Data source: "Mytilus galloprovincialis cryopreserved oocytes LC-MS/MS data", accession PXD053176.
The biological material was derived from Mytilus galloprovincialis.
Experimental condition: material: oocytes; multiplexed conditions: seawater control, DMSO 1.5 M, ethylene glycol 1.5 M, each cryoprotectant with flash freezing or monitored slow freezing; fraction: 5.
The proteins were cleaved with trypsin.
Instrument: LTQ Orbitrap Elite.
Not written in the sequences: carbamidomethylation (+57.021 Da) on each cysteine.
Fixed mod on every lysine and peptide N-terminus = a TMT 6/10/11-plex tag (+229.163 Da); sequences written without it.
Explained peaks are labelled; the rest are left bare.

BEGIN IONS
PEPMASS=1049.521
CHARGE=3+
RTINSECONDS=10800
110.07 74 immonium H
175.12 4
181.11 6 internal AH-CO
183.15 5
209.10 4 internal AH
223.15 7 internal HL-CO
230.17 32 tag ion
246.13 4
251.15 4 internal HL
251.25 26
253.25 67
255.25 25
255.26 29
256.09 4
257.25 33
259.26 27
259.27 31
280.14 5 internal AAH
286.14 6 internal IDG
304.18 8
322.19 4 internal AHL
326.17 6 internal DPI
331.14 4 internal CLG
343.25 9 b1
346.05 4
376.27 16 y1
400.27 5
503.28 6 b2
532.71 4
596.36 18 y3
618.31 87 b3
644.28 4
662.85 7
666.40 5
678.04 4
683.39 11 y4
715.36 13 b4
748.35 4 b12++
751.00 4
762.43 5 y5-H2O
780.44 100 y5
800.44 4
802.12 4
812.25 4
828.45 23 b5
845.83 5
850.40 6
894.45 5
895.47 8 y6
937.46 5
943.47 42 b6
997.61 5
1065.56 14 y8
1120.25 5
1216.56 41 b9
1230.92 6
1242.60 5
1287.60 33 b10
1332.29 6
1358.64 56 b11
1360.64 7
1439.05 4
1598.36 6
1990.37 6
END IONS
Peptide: LCDPIDGTDAAHLAECLGLDPSGYK
Probability: 0.99
Mods: only the fixed ones | Formula: C130[13C]8H218N32[15N]2O45S2 | Theoretical neutral mass: 3145.5466 Da | Share of listed intensity explained: 63% | Cleavages seen: 16 of 24 | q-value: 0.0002 | Measured neutral mass: 3145.541 Da | Order taken from the database: G7-D9, L13-L17, G18-L19, G23-Y24